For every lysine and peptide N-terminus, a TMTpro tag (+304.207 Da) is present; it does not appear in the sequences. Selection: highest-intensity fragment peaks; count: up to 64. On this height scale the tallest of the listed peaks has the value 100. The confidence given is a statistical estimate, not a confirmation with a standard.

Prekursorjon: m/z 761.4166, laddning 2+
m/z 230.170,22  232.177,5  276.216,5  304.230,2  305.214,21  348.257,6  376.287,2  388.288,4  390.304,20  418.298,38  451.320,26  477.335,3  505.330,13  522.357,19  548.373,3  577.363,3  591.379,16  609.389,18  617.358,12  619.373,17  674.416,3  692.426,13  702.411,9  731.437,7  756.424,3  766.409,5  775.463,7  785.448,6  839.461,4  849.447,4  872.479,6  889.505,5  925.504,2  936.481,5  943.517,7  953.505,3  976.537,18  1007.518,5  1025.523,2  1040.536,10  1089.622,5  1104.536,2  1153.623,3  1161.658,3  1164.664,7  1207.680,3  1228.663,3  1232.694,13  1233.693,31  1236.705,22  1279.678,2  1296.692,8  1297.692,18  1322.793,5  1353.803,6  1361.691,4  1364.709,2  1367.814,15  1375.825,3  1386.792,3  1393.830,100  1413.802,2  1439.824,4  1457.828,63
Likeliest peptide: LSNM[Oxidation]M[Oxidation]SAK
Reliability: 99%
Calculated mass: 1520.8188 Da | Mass error: -0.1 ppm | Matched intensity: 36% | Backbone bonds with an ion: 7 of 7 | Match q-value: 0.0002 | Protein match: Sphingosine-1-phosphate lyase 1 (Sgpl1, Q8R0X7) | Residues: 463-470 | Precursor neutral mass: 1520.819 Da | Stretches of unproven order: none
Labelled peaks:
ion	m/z
y1	451.320
y2	522.357
y3	609.389
y4	756.424
y7	1104.536
b1	418.298
b2	505.330
b3	619.373
b4	766.409
y4-CH4SO	692.426
y5-CH4SO	839.461
y6-CH4SO	953.505
y7-CH4SO	1040.536
b4-CH4SO	702.411
b5-CH4SO	849.447
b6-CH4SO	936.481
b7-CH4SO	1007.518
a1	390.304
a2	477.335
a3	591.379
whole tag	305.214

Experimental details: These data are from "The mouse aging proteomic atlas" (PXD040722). Organism(s): Mus musculus. Sample conditions: strain: C57BL/6J; genotype: wild type; mixed in run: ages 6, 15, 24 and 30 months. The proteins underwent trypsin digestion. The instrument in this experiment was Orbitrap Fusion Lumos.